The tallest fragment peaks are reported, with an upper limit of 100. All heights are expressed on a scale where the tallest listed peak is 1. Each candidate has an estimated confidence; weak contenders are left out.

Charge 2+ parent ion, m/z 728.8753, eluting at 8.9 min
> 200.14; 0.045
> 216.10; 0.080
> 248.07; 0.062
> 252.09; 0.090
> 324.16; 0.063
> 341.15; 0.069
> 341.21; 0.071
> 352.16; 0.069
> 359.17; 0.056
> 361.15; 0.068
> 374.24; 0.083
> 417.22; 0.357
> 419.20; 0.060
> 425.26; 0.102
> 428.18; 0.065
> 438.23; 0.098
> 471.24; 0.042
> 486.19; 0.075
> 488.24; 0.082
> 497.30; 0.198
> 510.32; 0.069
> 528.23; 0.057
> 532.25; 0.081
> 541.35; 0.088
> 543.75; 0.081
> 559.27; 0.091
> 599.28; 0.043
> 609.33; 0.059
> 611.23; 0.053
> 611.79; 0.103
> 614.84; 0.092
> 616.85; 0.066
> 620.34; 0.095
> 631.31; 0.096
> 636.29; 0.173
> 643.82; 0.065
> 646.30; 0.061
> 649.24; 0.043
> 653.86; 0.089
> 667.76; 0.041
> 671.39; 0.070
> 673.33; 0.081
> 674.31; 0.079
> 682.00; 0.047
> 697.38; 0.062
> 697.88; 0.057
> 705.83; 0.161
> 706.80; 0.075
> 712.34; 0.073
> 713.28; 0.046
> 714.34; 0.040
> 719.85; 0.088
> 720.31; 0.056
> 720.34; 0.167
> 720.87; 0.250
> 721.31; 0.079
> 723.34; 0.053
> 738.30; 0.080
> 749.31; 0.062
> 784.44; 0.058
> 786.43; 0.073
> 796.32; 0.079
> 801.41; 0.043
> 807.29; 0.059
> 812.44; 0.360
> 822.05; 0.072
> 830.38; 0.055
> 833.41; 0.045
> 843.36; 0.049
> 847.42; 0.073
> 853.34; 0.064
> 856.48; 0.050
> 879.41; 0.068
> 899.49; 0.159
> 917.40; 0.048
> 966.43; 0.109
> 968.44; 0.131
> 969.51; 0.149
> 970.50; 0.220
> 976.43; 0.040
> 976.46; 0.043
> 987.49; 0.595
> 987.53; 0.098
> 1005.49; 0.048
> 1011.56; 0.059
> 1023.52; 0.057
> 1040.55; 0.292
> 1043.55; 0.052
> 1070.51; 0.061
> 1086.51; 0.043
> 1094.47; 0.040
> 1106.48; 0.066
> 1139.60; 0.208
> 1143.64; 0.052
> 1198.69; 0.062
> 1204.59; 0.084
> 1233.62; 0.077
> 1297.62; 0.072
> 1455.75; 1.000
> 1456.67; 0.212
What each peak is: y5 at 541.35; y7 at 784.44; y9 at 969.51; y10 at 1040.55; y11 at 1139.60; y12++ at 643.82; b3 at 417.22; b4 at 488.24; b6 at 673.33; b10 at 1070.51; y10-NH3 at 1023.52
Rank 1: (+57.02)-IM(+15.99)VANANEPGVLR [40%]; alternatively another sequence or form [60%]

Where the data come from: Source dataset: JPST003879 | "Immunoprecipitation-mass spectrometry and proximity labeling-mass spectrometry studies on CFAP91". Organism(s): Mus musculus. The sample: method: nanoLC-MS/MS, timsTOF Pro. Digestion enzyme: trypsin.